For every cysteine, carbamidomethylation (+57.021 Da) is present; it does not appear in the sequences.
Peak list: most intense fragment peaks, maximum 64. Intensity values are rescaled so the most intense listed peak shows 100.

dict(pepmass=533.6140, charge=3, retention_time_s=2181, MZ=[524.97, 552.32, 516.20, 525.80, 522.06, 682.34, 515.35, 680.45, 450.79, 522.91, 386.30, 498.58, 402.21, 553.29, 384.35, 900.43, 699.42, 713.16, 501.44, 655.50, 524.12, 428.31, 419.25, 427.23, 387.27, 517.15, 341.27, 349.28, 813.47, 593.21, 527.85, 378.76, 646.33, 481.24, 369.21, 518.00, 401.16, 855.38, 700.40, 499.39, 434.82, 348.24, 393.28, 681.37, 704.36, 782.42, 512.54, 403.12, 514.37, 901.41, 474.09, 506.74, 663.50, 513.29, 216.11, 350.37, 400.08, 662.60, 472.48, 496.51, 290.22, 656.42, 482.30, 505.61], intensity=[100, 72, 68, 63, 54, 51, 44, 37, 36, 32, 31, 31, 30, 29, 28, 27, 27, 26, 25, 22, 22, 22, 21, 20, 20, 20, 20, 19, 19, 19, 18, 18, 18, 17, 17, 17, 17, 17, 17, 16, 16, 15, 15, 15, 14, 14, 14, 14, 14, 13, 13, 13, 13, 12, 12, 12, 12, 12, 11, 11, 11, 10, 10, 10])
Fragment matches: y_2 +DR (290.22); y_3 +H (427.23); y_7 (813.47); y_8 +S (900.43); y_8 2+ (450.79); b_4 (481.24); b_5 +A (552.32); b_6 +F (699.42); b_12 2+ (655.50); b_3-H2O (349.28); b_13 2+ or y_13-H2O 2+ (713.16); parent-H2O 3+ (527.85); b_5 13C (553.29); y_8 13C (901.41)
Leading candidate: RLPNAFSGTDLHDR - very high, 99%
Molecular formula: C68H107N23O22
Precursor mass error: +15.0 ppm
Backbone bonds with an ion: 6 of 13
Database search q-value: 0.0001
Neutral mass: 1597.820 Da

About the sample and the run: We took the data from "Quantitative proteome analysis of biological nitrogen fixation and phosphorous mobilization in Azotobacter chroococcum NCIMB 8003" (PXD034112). Cells washed in phosphate buffer, sonicated, proteins precipitated with 2D Clean-Up kit, resuspended in urea buffer; label-free LC-MS/MS on Orbitrap Fusion. Sample conditions: organism: Azotobacter chroococcum; strain: NCIMB 8003; material: cells. Proteins were proteolysed with trypsin. The instrument was Orbitrap Fusion, and the fragmentation method was CID. MS2 resolution: low (0.5 m/z tolerance).